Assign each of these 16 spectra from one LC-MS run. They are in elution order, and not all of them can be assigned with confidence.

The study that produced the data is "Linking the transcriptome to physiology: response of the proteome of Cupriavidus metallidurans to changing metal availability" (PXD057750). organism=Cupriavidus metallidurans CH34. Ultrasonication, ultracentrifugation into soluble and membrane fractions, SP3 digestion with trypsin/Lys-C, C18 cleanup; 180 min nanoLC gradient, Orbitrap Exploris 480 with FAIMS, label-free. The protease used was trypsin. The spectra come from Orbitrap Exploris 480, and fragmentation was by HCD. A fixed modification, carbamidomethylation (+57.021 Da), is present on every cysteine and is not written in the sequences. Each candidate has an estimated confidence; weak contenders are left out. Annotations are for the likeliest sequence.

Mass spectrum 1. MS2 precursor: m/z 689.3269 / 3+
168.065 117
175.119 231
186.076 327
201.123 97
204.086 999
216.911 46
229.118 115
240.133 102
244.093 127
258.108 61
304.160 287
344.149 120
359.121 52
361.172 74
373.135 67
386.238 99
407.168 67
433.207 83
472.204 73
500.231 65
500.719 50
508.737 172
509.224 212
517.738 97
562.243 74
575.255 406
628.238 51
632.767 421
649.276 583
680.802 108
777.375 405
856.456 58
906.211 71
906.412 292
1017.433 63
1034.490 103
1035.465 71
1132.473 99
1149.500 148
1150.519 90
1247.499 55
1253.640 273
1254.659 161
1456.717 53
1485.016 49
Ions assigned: no ion series assigned
Proposed peptide: no confident match

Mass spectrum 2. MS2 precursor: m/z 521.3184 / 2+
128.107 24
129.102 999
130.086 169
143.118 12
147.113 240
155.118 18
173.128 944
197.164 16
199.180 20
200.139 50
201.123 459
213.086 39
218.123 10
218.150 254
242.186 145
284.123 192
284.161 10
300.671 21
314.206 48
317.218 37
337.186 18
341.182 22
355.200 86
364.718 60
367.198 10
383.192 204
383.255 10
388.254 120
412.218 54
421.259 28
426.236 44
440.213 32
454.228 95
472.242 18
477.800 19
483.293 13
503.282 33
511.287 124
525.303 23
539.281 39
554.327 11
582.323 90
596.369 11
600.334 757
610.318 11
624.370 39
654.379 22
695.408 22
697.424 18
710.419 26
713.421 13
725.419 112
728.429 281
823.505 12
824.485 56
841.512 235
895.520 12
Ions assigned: y1 147.113, y8 841.512, y8++ 421.259, y9++ 477.800, b2 201.123, b7 697.424, b9 895.520, y1-H2O 129.102, y1-NH3 130.086, y8-H2O 823.505, y8-NH3 824.485, a2 173.128
Proposed peptide: SINGLVLPTK
Probability: 0.45

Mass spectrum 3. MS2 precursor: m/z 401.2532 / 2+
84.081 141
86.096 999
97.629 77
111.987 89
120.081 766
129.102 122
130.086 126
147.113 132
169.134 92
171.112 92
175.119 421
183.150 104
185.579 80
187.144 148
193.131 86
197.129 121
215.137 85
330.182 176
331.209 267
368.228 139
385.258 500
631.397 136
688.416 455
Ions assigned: no ion series assigned
Proposed peptide: unassigned

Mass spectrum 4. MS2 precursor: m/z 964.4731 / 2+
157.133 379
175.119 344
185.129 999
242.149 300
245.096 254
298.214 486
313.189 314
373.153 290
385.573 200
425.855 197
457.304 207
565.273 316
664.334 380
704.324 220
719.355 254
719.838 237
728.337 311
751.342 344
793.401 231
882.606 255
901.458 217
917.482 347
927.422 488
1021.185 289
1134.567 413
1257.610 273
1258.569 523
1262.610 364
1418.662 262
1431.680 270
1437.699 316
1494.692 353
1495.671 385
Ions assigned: no ion series assigned
Proposed peptide: unknown

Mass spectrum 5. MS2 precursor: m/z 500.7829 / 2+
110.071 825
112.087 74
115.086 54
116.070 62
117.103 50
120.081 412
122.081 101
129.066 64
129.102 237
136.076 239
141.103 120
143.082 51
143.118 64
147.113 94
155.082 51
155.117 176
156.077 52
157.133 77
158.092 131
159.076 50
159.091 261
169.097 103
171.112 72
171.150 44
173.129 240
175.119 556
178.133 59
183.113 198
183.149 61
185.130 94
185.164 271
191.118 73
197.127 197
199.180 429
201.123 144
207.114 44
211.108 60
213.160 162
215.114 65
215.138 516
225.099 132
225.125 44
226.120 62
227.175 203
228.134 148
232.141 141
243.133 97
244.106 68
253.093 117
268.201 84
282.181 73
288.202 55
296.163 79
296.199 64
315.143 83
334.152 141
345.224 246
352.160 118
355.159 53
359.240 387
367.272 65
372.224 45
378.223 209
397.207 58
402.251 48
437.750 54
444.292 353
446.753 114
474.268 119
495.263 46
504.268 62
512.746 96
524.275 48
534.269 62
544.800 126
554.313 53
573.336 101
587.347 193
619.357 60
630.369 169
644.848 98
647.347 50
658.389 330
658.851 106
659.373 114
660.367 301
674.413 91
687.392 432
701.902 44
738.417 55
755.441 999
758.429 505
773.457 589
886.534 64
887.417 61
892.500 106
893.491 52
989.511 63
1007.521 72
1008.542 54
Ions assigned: y1 175.119, y2 232.141, y3 345.224, y4 444.292, y5 630.369, y6 687.392, y7 758.429, b2 243.133, y1-NH3 158.092, y2-NH3 215.114, b2-H2O 225.125, b3-H2O 296.163, a2 215.138, internal AGW 315.143, R-NH3 immonium 112.087, W immonium 159.091
Proposed peptide: ELAGWVLGR
Probability: 0.99
Elemental formula: C46H73N13O12 | Share of listed intensity explained: 25% | From protein: Sulfite:cytochrome c oxidoreductase subunit B (sorB, Q1LDM2)

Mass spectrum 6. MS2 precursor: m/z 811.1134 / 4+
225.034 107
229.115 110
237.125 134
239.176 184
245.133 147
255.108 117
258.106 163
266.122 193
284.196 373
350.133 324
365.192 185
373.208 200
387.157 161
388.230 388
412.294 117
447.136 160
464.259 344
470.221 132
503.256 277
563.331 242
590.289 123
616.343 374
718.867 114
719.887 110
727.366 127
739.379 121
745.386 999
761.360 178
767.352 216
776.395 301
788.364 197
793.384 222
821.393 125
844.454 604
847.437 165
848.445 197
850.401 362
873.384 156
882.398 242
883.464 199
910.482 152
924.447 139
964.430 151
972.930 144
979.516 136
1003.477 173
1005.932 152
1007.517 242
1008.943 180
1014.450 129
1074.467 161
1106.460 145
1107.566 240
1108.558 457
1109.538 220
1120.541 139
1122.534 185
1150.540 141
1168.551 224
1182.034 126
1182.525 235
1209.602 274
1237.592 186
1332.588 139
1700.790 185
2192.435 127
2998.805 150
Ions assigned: no ion series assigned
Proposed peptide: unknown
Some peaks fit a peptide that may have been co-isolated: GAHVVVGTSGLTDDDYVEIDAAAR, charge 3, m/z 811.06; its peaks: b4 365.192, y4 388.230, b5 464.259, y5 503.256, b6 563.331, y6 616.343, y7 745.386, y8 844.454, y9 1007.517

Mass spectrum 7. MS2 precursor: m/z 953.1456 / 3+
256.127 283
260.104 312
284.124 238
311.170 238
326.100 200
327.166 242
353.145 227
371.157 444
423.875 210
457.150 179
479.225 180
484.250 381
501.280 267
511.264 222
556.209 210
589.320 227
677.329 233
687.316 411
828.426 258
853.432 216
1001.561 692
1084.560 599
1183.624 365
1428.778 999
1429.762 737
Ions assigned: no ion series assigned
Proposed peptide: none found

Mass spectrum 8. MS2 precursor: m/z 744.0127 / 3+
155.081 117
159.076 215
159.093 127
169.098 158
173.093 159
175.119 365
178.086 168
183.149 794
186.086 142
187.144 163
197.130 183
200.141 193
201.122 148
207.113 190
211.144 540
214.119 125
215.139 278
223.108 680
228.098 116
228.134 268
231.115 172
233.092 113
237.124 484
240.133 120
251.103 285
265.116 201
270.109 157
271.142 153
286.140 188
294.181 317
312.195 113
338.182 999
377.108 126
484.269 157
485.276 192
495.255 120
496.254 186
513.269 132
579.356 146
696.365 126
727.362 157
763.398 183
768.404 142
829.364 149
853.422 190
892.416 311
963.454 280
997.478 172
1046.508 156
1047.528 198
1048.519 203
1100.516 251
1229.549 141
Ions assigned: no ion series assigned
Proposed peptide: none found

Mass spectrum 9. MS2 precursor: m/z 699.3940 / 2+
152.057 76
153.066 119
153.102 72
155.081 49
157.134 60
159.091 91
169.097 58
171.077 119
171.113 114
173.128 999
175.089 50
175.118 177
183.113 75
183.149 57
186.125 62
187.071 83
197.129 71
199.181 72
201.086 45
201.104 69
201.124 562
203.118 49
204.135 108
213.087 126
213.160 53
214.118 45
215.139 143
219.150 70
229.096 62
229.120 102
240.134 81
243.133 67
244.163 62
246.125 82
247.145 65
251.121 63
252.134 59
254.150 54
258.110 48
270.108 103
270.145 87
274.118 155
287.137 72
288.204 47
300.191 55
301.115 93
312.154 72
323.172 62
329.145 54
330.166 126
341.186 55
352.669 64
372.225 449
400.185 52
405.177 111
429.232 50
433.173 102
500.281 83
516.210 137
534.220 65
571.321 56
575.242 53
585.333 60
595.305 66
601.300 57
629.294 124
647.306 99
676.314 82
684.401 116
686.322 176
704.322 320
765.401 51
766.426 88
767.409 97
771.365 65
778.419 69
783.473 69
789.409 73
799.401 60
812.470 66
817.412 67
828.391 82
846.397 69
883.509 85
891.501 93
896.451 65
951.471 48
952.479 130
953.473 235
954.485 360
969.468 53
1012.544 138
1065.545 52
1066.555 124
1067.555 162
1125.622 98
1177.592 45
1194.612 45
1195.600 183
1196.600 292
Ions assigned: no ion series assigned
Proposed peptide: none found

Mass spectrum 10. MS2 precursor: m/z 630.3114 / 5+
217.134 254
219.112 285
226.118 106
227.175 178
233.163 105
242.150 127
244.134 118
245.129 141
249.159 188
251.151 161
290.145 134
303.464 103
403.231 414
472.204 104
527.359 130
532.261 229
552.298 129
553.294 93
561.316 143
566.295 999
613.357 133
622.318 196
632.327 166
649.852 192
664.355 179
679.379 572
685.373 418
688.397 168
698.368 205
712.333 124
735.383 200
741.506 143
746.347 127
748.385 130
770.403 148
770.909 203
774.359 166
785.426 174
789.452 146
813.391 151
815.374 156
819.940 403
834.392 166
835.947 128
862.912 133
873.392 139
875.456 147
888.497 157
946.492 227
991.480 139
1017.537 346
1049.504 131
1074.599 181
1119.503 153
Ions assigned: y2 290.145, y3 403.231, y4 566.295, y5 679.379, b16++ 991.480, b19-NH3++ 1119.503
Proposed peptide: TLYDKLWDDHTVHVEEDGTTLLYIDR
Probability: 0.60

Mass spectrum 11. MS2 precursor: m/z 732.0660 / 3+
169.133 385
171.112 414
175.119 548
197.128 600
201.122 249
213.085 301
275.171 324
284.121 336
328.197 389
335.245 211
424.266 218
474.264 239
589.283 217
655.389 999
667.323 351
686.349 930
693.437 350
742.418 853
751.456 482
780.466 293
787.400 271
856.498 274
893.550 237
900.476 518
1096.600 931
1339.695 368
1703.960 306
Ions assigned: y1 175.119, y7 655.389, y7++ 328.197, y8 742.418, b6 693.437, b7 780.466, b8 893.550, b12 1339.695
Proposed peptide: RPNLLVSLSDDELSPAGLAAR
Probability: 0.90
Elemental formula: C94H160N28O32 | Share of listed intensity explained: 35% | From protein: Transcriptional regulator, LysR family (Rmet_5279, Q1LCI8)

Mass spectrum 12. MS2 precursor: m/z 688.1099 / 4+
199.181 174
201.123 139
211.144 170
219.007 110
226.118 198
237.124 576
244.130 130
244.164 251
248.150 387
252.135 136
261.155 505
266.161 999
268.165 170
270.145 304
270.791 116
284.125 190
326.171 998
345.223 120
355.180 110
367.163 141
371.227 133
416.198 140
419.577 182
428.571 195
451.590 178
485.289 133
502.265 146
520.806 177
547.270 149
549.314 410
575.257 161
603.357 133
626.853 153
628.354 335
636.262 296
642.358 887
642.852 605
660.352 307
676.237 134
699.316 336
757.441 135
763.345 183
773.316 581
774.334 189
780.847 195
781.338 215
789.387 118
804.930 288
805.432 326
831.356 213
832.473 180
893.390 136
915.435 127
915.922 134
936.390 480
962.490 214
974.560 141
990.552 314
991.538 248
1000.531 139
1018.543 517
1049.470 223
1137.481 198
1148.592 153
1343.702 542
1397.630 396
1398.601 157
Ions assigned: no ion series assigned
Proposed peptide: none found

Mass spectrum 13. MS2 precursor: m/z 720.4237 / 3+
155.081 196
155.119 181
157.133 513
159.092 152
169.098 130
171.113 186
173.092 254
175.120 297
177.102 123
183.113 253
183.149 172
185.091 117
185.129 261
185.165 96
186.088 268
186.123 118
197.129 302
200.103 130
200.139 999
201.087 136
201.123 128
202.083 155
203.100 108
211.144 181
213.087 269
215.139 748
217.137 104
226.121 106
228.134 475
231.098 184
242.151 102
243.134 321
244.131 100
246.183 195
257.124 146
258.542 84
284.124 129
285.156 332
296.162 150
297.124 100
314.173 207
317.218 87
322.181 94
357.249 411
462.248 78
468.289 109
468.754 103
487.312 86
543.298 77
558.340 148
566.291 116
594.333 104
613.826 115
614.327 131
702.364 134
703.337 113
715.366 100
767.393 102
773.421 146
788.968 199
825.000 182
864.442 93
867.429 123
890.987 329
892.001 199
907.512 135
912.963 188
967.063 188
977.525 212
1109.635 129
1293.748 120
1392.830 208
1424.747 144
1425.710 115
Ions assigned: y2 246.183, y3 317.218, y10 1109.635, y12 1293.748, y13 1392.830, y15++ 788.968, b2 228.134, b3 285.156, b6-NH3 566.291, a2 200.139, internal NAA 257.124, internal EAL-H2O 296.162, internal EAL 314.173
Proposed peptide: NLGLNAAIVALPRPEEALAVK
Probability: 0.90
Elemental formula: C97H167N27O28 | Share of listed intensity explained: 24% | From protein: HTH cro/C1-type domain-containing protein (Rmet_2163, Q1LLD4)

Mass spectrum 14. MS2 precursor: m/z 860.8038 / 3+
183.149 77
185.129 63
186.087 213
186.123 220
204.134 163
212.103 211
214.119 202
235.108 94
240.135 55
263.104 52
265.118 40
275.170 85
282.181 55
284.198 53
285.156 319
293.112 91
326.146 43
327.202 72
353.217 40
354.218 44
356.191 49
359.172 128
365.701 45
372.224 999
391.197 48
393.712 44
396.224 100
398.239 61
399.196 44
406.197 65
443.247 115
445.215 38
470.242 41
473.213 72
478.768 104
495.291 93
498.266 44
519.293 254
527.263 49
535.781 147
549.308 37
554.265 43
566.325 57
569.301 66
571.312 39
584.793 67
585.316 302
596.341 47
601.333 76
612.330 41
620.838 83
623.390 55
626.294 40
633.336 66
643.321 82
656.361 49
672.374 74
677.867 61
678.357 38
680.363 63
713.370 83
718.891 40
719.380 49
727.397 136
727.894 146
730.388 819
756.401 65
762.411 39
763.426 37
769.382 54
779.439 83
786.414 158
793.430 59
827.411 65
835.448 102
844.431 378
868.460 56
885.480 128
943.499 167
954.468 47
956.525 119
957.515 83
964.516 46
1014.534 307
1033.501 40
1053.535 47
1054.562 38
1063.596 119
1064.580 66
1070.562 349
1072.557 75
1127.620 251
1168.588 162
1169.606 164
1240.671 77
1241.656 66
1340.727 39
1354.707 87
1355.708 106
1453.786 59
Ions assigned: no ion series assigned
Proposed peptide: none found

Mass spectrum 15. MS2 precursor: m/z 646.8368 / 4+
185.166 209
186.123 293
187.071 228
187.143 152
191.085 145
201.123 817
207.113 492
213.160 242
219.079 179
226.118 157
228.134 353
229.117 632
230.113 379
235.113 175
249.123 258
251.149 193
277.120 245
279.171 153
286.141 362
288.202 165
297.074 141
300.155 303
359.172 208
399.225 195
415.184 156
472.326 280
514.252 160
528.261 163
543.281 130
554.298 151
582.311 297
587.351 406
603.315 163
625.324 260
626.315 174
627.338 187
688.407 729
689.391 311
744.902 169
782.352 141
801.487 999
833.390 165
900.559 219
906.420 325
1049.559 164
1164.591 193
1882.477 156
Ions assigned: no ion series assigned
Proposed peptide: unidentified

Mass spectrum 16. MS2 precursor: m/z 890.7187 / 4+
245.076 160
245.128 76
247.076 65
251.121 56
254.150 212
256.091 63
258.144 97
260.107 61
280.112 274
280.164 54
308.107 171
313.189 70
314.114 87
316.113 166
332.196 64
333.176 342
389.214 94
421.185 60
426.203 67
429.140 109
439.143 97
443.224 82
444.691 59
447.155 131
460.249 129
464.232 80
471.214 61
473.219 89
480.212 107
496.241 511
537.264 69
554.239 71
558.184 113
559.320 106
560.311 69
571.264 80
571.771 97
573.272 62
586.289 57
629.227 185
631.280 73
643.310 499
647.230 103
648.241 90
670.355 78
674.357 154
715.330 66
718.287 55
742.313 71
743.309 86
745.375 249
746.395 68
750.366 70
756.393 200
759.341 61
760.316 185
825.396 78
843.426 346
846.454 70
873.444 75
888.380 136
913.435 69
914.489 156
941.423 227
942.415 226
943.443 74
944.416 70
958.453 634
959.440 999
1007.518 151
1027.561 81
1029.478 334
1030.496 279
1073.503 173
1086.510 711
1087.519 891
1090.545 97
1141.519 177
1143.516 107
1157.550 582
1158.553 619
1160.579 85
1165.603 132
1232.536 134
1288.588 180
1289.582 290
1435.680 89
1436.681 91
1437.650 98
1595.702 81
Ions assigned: no ion series assigned
Proposed peptide: no confident match